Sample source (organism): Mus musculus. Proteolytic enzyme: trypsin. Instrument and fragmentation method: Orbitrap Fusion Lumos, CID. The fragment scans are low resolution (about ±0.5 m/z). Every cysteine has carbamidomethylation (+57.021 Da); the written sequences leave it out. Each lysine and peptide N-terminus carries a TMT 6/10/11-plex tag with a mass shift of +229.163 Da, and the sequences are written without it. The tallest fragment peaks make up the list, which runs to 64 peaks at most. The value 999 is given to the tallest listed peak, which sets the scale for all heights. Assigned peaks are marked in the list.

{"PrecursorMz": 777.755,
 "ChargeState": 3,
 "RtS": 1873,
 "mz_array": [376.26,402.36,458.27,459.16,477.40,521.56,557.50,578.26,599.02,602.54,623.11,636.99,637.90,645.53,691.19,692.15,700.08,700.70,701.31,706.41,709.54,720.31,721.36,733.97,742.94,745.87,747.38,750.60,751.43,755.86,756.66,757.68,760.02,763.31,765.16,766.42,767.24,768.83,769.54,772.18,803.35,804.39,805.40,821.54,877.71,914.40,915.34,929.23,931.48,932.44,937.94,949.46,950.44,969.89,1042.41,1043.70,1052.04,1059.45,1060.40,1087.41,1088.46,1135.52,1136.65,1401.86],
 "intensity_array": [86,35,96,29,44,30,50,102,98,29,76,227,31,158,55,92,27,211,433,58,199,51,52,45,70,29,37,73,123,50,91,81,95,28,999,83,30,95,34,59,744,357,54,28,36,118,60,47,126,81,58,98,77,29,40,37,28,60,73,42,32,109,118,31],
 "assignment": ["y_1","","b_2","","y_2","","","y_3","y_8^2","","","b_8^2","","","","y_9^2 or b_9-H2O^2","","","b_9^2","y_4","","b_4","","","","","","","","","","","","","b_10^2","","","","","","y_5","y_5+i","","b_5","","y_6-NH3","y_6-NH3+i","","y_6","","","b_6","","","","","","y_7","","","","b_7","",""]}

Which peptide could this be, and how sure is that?
LDVYTQWHQQPQTTK, 99%

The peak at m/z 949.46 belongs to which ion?
The m/z 949.46 peak is b_6, meaning the first 6 residues (LDVYTQ), charge 1+.

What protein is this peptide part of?
Palladin (Palld, Q9ET54), residues 1348 to 1362.

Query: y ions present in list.
y1, y2, y3, y4, y5, y6, y7 and y8.

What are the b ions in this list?
b2, b4, b5, b6, b7, b8, b9 and b10.